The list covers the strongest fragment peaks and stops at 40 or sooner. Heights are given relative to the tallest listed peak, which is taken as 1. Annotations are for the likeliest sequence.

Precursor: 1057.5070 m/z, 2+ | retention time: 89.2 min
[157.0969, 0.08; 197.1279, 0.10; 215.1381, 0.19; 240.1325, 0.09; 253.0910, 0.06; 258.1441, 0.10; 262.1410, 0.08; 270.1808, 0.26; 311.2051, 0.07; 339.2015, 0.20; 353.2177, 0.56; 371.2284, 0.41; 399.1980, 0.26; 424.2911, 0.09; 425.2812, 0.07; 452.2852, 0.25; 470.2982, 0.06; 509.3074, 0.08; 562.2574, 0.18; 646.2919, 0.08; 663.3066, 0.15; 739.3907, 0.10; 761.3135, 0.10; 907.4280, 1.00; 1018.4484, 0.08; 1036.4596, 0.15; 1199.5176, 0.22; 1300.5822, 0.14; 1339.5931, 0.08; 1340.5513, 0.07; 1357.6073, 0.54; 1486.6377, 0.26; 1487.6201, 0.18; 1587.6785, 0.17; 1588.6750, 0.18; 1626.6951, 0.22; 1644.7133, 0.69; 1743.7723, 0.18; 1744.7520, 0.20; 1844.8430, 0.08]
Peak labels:
| m/z | ion |
|---|---|
| 157.0969 | b2 |
| 197.1279 | internal LT-H2O |
| 215.1381 | internal LT |
| 240.1325 | internal TVG-H2O |
| 253.0910 | internal HD |
| 258.1441 | internal TVG |
| 262.1410 | y2 |
| 270.1808 | b3 |
| 353.2177 | b4-H2O |
| 371.2284 | b4 |
| 399.1980 | y3 |
| 452.2852 | b5-H2O |
| 470.2982 | b5 |
| 509.3074 | b6-H2O |
| 562.2574 | y4 |
| 646.2919 | y5-NH3 |
| 663.3066 | y5 |
| 739.3907 | b8-H2O |
| 907.4280 | y7 |
| 1018.4484 | y8-H2O |
| 1036.4596 | y8 |
| 1199.5176 | y9 |
| 1300.5822 | y10 |
| 1339.5931 | y11-H2O |
| 1357.6073 | y11 |
| 1486.6377 | y12 |
| 1587.6785 | y13 |
| 1588.6750 | y13 isotope |
| 1626.6951 | y14-H2O |
| 1644.7133 | y14 |
| 1743.7723 | y15 |
| 1844.8430 | y16 |
Rank 1: GVLTVGTEGTYEPFTYHDK
Estimated probability: 0.99
Mods: none; Intensity explained: 88%; Cleavages seen: 15 of 18; Protein: Cystine ABC transporter (Substrate-binding lipoprotein) (BATR1942_20480, A0ABM5M4V6); Residues: 45-63; Observed mass: 2112.999 Da; Stretches of unproven order: G1-V2, P13-F14, D18-K19

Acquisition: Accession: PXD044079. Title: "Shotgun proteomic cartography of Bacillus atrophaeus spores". The sample under study is from Bacillus atrophaeus ATCC 9372. Peptides were generated by digestion with trypsin. The instrument used was Q Exactive HF.